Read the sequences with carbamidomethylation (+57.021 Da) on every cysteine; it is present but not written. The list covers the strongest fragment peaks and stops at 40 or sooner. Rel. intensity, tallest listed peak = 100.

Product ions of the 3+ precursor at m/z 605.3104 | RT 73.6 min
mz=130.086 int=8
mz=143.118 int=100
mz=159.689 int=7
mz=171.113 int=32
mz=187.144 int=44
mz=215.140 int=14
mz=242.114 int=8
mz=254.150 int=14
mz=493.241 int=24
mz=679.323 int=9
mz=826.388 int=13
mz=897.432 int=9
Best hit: GITITSAATTAFWSGMAK [0.90]
Chemical formula: C81H128N20O25S
Error: +0.7 ppm
Bond coverage: 5 of 17
Protein: Elongation factor G (fusA, P0A6N0)
Protein positions: 60-77
Protein's organism: Escherichia coli
Order not fixed by the main ion series: G1-I2, T3-T10, S14-K18
Interpreted peaks:
m/z 493.241: y5
m/z 679.323: y6
m/z 826.388: y7
m/z 897.432: y8
m/z 171.113: b2
m/z 130.086: y1-17
m/z 254.150: b3-18
m/z 143.118: a2
m/z 187.144: int IT-28
m/z 215.140: int IT

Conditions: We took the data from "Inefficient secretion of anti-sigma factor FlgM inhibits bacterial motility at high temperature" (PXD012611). Species of origin: Escherichia coli. Conditions of this sample: run type: fraction series; material: cells; pool: peptides of all growth temperatures (37°C and 42°C); extract: high pH reversed-phase peptide fraction. Digestion protease: trypsin. The measurements were made on Q Exactive.